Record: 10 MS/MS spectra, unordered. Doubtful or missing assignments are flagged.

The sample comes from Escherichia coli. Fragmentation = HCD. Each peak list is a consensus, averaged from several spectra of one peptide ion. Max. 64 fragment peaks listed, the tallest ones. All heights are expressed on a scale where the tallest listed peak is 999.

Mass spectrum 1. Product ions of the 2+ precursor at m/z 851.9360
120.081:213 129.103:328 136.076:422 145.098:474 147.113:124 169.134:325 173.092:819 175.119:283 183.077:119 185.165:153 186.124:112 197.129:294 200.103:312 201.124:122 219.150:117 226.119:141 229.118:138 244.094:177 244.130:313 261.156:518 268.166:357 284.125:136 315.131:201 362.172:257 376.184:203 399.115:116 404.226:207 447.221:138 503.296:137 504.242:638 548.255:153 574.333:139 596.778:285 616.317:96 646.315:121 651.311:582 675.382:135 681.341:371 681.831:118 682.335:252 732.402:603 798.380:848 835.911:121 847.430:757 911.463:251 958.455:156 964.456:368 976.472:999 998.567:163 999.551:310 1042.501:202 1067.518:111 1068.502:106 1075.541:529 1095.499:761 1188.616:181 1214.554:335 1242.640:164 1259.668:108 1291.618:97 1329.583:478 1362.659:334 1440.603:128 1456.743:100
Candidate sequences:
1) VFDVNEPLSQIN(deam)QAK | moderate
2) VFDVN(deam)EPLSQINQAK | very low
The doubt is over which residue is modified.
Peak identities for the leading candidate: 129.103 y1-H2O | 999.551 y9 | 362.172 b3 | 120.081 imm. F | 1242.640 b11 | 147.113 y1 | 201.124 y2-NH3 | 219.150 a2 | 1456.743 y13

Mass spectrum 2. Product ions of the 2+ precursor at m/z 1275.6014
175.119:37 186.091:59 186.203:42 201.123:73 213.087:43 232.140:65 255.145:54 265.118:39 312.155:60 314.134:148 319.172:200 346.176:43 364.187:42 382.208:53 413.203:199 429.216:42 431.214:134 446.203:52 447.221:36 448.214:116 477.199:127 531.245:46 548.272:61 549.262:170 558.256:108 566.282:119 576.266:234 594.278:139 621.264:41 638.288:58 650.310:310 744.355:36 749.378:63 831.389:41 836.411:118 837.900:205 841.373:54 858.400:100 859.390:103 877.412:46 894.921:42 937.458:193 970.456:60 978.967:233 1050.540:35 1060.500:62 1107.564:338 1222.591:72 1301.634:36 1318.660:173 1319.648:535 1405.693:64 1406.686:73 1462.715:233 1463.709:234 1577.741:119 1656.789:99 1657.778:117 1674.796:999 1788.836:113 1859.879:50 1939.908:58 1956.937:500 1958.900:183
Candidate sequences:
1) VTETYPANPNGSPN(deam)GITSVTTESGR | high
2) VTETYPANPN(deam)GSPNGITSVTTESGR | very low
The doubt is over which residue is modified.
Chemical formula: C106H168N30O43
Monoisotopic mass: 2549.1882 Da
Backbone bonds with an ion: 22 of 24
Peak identities for the leading candidate: 1674.796 y17 | 1319.648 y13 | 1956.937 y20 | 1107.564 y11 | 650.310 y6 | 576.266 b5-H2O | 1463.709 y15 | 978.967 y20²⁺ | 837.900 y17²⁺ | 319.172 y3 | 413.203 b4-H2O | 937.458 y9 | 549.262 y5 | 594.278 b5 | 431.214 b4 | 1577.741 y16 | 566.282 a5 | 836.411 y8 | 1657.778 y17-NH3 | 448.214 y4 | 1788.836 y18 | 859.390 b8-NH3 | 858.400 b8-H2O | 1656.789 y17-H2O | 1406.686 y14 | 201.123 b2 | 1222.591 y12 | 232.140 y2 | 749.378 y7 | 1060.500 y21²⁺ | 312.155 b3-H2O | 970.456 y20-NH3²⁺ | 186.091 AN internal | 1939.908 y20-NH3 | 446.203 YPAN internal | 1859.879 y19 | 213.087 PN(deam) internal | 894.921 y18²⁺ | 265.118 TY internal | 175.119 y1 | 744.355 b7-H2O | 1301.634 y13-H2O | 1050.540 y10

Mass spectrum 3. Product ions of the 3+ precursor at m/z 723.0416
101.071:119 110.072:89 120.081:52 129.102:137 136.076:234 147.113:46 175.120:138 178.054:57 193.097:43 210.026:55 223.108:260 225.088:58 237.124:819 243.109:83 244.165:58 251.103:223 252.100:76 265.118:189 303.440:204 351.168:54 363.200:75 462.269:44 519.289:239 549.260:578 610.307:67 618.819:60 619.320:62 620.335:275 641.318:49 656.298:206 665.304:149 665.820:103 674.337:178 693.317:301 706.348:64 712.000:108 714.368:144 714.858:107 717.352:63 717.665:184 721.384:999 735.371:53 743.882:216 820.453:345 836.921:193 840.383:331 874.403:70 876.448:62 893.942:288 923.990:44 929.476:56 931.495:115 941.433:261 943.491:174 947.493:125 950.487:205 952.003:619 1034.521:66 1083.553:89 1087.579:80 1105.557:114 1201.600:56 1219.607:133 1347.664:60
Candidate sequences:
1) TYGGLDRIASANQVTTGVTSR | very high
Chemical formula: C90H151N29O33
Monoisotopic mass: 2166.1029 Da
Backbone bonds with an ion: 12 of 20
Peak identities: 721.384 y7 | 237.124 a2 | 952.003 y19²⁺ | 820.453 y8 | 620.335 y6 | 519.289 y5 | 136.076 imm. Y | 265.118 b2 | 674.337 b13²⁺ | 943.491 y19-NH3²⁺ | 175.120 y1 | 1219.607 b12 | 947.493 b9 | 101.071 imm. Q | 1105.557 b11 | 714.858 b14-H2O²⁺ | 665.820 b13-NH3²⁺ | 243.109 NQ internal | 363.200 y3 | 610.307 b12²⁺ | 1034.521 b10 | 1347.664 b13 | 929.476 b9-H2O | 1201.600 b12-H2O | 462.269 y4

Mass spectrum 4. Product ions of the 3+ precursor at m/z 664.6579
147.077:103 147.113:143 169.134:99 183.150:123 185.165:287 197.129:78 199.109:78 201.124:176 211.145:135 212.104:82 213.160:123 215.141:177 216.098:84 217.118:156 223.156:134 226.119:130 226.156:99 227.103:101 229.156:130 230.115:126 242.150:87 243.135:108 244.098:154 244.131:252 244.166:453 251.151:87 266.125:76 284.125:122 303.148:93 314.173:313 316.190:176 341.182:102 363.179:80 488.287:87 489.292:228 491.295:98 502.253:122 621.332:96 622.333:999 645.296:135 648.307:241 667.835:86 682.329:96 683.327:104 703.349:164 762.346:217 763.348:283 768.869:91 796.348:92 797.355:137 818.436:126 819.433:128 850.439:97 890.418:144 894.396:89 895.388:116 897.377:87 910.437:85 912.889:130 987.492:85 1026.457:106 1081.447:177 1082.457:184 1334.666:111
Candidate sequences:
1) VLN(deam)EMAADDTLSEAVREK | low
Peak identities: 185.165 a2 | 890.418 y16²⁺ | 147.113 y1 | 819.433 y7 13C | 818.436 y7 | 213.160 b2

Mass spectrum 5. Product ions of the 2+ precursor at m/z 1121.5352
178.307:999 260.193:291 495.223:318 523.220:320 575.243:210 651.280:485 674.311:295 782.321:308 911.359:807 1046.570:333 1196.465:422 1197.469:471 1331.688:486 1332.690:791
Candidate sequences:
1) VDGNHQMEPGMPESFNVLLK | high
Chemical formula: C97H152N26O31S2
Monoisotopic mass: 2241.0558 Da
Backbone bonds with an ion: 6 of 19
Peak identities: 911.359 b8 | 1332.690 y12 13C | 1331.688 y12 | 651.280 b6 | 1197.469 b11 13C | 1196.465 b11 | 1046.570 y9 | 523.220 b5 | 495.223 a5 | 782.321 b7 | 674.311 PESFNV internal | 260.193 y2 | 575.243 PESFN internal

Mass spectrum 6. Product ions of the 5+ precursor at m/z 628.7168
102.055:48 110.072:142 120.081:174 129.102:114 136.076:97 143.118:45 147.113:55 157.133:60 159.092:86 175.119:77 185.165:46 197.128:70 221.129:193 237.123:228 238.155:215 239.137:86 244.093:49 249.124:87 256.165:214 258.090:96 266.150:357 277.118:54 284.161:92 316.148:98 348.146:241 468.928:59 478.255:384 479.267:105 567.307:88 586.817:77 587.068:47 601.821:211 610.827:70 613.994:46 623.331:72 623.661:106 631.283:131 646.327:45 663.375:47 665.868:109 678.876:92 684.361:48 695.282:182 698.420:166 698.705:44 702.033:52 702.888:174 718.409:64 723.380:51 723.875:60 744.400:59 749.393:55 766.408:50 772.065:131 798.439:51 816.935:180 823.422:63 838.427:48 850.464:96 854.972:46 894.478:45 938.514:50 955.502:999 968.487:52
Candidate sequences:
1) TYDNLADKIAIHLNDTHPVLSIPEM(ox)M(ox)R | low
Peak identities: 348.146 y5²⁺ | 237.123 a2 | 695.282 y5 | 110.072 imm. H | 631.283 y5-CH4SO | 316.148 y5-CH4SO²⁺ | 136.076 imm. Y | 175.119 y1 | 968.487 b17²⁺ | 102.055 imm. E

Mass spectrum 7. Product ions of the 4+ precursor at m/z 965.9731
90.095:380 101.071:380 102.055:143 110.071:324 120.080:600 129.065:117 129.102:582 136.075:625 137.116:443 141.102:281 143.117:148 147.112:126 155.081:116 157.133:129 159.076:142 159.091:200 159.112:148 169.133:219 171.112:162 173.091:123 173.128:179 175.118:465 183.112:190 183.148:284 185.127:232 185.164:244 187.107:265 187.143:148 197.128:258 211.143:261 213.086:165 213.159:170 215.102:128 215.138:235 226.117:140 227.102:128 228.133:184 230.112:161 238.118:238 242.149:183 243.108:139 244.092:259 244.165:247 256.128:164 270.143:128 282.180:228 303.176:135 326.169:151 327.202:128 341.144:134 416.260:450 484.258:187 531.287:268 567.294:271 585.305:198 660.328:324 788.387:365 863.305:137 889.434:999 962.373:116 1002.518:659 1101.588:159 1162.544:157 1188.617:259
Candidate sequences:
1) VDDDGETMVVTASSVEQNLKDAPASISVITQEDLQR | high
Chemical formula: C160H266N44O64S
Monoisotopic mass: 3859.8633 Da
Backbone bonds with an ion: 13 of 35
Peak identities: 889.434 y7 | 1002.518 y8 | 175.118 y1 | 416.260 y3 | 101.071 imm. Q | 788.387 y6 | 660.328 y5 | 531.287 y4 | 187.107 a2 | 1188.617 y10 | 238.118 PAS-H2O internal | 256.128 PAS internal | 1101.588 y9 | 102.055 imm. E | 863.305 b8 | 303.176 y2 | 215.102 b2 | 962.373 b9

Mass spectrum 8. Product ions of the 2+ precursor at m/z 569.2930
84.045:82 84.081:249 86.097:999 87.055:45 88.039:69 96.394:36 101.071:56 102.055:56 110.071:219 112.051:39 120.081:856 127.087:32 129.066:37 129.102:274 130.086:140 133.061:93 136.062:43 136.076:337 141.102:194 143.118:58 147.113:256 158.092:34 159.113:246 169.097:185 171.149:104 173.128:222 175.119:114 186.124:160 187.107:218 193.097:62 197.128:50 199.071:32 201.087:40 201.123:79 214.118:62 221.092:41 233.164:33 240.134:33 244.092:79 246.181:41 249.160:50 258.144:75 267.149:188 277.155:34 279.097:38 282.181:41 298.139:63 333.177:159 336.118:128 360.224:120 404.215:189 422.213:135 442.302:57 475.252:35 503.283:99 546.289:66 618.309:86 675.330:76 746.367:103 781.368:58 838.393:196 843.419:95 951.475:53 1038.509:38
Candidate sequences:
1) VSLGYDVAGEK | very high
Chemical formula: C50H80N12O18
Monoisotopic mass: 1136.5714 Da
Backbone bonds with an ion: 9 of 10
Peak identities: 86.097 imm. L/I | 136.076 imm. Y | 129.102 y1-H2O | 147.113 y1 | 84.081 imm. K-NH3 | 159.113 a2 | 173.128 SL-CO internal | 187.107 b2 | 838.393 y8 | 404.215 y4 | 169.097 b2-H2O | 333.177 y3 | 130.086 y1-NH3 | 336.118 GYD internal | 503.283 y5 | 618.309 y6 | 84.045 imm. E-H2O | 201.123 SL internal | 258.144 y2-H2O | 88.039 imm. D | 193.097 GY-CO internal | 781.368 y7 | 102.055 imm. E | 101.071 AG-CO internal | 951.475 y9 | 282.181 b3-H2O | 221.092 GY internal | 1038.509 y10 | 279.097 YD internal | 129.066 AG internal

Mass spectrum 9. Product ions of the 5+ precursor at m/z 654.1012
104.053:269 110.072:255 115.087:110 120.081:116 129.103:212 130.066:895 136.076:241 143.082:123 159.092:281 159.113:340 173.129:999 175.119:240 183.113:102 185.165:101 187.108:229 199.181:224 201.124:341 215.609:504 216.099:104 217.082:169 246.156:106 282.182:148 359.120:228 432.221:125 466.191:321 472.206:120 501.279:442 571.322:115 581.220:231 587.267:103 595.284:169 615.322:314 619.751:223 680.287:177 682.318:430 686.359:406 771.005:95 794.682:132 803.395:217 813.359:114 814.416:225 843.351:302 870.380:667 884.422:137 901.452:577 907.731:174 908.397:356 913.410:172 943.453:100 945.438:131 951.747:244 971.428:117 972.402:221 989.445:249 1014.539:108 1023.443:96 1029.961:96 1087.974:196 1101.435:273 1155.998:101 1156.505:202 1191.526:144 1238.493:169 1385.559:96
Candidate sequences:
1) VSILDEN(deam)IAHDDKPGLYFHEEYVDMC(cam)R | very high
Chemical formula: C143H212N36O48S2
Monoisotopic mass: 3265.4696 Da
Backbone bonds with an ion: 15 of 26
Peak identities: 908.397 y14²⁺ | 159.113 a2 | 466.191 y3 | 843.351 y6 | 1101.435 y8 | 104.053 imm. M | 110.072 imm. H | 136.076 imm. Y | 175.119 y1 | 581.220 y4 | 187.108 b2 | 619.751 y9²⁺ | 972.402 y7 | 803.395 b15²⁺ | 1156.505 y18²⁺ 13C | 680.287 y5 | 1238.493 y9 | 282.182 b3-H2O | 1191.526 y19²⁺ | 794.682 y19³⁺ | 120.081 imm. F | 1155.998 y18²⁺ | 1029.961 y16²⁺ | 1385.559 y10 | 771.005 y18³⁺

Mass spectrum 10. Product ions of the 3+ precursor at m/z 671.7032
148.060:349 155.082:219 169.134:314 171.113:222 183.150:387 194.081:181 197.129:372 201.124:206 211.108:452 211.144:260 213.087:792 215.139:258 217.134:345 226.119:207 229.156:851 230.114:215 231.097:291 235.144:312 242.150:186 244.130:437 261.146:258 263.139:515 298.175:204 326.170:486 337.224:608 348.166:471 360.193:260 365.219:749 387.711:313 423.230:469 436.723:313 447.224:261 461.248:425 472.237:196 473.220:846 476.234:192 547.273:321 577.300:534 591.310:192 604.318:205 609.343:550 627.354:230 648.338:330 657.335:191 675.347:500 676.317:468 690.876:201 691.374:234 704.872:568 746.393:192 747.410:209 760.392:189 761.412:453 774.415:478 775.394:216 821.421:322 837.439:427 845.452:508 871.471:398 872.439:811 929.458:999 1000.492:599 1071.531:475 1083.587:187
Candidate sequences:
1) VQLNSGMSLIVRAEHLVF | low
Peak identities: 211.108 b2-NH3 | 871.471 y7